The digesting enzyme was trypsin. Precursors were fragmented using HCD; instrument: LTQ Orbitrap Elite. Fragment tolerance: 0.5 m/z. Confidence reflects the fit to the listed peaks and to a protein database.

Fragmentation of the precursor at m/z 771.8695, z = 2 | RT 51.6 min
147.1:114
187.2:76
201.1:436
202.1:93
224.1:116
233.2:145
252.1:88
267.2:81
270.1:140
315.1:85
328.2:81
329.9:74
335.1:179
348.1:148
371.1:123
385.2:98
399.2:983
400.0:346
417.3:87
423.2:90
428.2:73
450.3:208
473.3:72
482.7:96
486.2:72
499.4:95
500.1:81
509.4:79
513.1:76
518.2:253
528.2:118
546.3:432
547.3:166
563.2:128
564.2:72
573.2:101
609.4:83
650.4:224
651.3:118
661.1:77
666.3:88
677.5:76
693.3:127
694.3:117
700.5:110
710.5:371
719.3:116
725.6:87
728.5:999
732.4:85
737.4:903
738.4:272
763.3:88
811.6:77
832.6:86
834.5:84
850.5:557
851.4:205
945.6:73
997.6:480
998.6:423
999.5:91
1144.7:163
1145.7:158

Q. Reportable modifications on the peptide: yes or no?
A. Yes. Present: cyclisation to pyroglutamate on the N-terminus.

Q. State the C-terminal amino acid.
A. That is lysine (K).

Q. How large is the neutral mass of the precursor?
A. Using (m/z − 1.00728) × 2, the mass is 1541.724 Da.

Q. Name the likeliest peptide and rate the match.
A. (pyro)-QSAEFFISSLDSTK
Confidence in the match: almost certain, 99%

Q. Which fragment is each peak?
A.
147.1	y1
252.1	b3-H2O
270.1	b3
335.1	y3
371.1	a4
399.2	b4
400.0	b4 iso1
450.3	y4
499.4	y9 2+
518.2	a5
528.2	b5-H2O
546.3	b5
547.3	b5 iso1
563.2	y5
650.4	y6
651.3	y6 iso1
693.3	b6
737.4	y7
738.4	y7 iso1
850.5	y8
851.4	y8 iso1
997.6	y9
1144.7	y10

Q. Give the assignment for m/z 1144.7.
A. You are looking at y10 at m/z 1144.7, which corresponds to the last 10 residues (FFISSLDSTK), charge 1+.